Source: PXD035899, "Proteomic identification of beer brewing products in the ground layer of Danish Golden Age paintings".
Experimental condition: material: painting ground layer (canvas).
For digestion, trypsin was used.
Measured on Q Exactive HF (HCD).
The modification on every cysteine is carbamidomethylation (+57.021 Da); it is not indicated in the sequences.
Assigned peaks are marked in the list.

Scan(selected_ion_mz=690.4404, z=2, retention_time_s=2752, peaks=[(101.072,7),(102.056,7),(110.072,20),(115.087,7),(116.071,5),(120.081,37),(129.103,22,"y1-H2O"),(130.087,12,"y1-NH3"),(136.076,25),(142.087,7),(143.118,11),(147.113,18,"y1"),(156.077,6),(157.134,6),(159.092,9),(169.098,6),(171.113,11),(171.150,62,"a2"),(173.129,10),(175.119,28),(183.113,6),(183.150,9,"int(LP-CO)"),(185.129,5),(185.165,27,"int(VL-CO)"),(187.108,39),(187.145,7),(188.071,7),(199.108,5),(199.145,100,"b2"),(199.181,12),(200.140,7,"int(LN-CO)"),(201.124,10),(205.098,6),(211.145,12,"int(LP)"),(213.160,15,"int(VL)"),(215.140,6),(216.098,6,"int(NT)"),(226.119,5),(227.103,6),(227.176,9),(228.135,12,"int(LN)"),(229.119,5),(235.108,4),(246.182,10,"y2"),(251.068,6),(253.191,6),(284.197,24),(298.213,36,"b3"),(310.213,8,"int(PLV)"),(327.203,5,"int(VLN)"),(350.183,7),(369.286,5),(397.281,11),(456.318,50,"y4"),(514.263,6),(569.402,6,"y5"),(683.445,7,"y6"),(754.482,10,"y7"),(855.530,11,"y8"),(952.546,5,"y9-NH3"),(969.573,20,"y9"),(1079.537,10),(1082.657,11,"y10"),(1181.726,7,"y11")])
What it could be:
1. VVVLNTANLPLVK | confident, 99%
Modifications: none
Elemental formula: C64H114N16O17
Monoisotopic mass: 1378.8548 Da
Precursor mass error: +8.3 ppm
Share of listed intensity explained: 55%
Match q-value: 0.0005
Neutral mass: 1378.866 Da